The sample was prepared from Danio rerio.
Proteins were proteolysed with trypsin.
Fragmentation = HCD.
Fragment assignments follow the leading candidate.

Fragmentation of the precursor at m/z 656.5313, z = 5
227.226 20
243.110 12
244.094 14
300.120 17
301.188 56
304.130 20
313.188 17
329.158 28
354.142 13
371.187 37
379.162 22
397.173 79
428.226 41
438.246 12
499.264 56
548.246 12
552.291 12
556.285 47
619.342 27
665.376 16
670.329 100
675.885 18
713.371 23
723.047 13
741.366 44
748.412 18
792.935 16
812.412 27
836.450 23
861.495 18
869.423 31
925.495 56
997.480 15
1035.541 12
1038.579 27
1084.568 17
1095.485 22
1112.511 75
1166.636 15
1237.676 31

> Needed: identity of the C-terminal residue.
Lysine (K)

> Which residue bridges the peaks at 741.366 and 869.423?
The peaks are 128.057 apart, matching glutamine (Q) with residue mass 128.059.

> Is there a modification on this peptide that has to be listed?
Yes, oxidation on M25.

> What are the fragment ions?
670.329 b7; 397.173 internal DPPS; 1112.511 b11; 499.264 b5; 301.188 y3; 925.495 y8; 556.285 b6; 741.366 b8; 428.226 b4; 371.187 b8 2+; 1237.676 y11; 869.423 b9; 329.158 b3; 619.342 y11 2+; 1038.579 y9; 812.412 y7; 713.371 a8; 836.450 y15 2+; 1095.485 b11-NH3; 675.885 y12 2+; 861.495 y8-CH4SO; 748.412 y7-CH4SO; 313.188 internal IAQ; 300.120 internal PSD; 665.376 y6; 792.935 y14 2+; 1166.636 y10; 997.480 b10; 244.094 internal QD; 723.047 y20 3+; 438.246 y4; 1035.541 y19 2+; 548.246 b11-NH3 2+; 243.110 internal AGN; 552.291 y5

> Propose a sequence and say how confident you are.
RGDVAGNAQQDPPSDVSSFIAQIIM[Oxidation]LNHPGK
Probability correct: 0.99
Lower-ranked matches: n/a

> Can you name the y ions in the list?
y3, y4, y5, y6, y7, y8, y9, y10, y11, y12, y14, y15, y19 and y20.

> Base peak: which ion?
Assignment for m/z 670.329: b7, i.e. the first 7 residues (RGDVAGN), charge 1+.